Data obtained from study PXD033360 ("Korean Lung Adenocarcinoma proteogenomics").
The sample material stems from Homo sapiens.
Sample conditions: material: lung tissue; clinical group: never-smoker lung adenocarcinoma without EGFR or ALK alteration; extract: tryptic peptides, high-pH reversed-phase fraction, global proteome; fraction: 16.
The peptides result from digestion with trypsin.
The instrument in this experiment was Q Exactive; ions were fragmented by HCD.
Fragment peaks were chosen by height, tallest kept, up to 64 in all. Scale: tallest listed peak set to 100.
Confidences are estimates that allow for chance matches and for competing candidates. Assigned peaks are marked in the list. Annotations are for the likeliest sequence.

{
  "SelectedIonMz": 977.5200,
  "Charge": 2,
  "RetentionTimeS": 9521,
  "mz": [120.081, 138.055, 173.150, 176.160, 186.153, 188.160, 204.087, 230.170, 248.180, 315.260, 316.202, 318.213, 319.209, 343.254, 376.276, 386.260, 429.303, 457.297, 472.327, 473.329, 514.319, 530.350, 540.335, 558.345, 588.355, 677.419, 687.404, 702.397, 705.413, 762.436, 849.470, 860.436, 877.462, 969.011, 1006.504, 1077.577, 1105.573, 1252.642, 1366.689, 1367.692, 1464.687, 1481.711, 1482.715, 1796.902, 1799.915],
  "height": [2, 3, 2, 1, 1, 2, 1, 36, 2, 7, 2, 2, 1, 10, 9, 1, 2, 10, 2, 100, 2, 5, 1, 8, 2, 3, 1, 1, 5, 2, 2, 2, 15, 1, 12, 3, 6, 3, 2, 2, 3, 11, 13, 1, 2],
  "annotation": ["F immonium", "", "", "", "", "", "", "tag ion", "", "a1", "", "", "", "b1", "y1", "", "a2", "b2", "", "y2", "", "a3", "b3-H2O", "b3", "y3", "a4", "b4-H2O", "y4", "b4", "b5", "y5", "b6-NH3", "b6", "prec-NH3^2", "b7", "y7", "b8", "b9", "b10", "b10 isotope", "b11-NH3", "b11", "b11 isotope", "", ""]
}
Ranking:
1. (tmt)-LNTFGDEVFNDPK(tmt), probability 99%
Elemental formula: C83[13C]8H138N18[15N]2O27; Theoretical neutral mass: 1953.0249 Da; Precursor error: +0.3 ppm; Cleavages seen: 12 of 12; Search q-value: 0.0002; Source protein: Laminin subunit gamma-1 (LAMC1, P11047); Location: 256-268; Taxon: Homo sapiens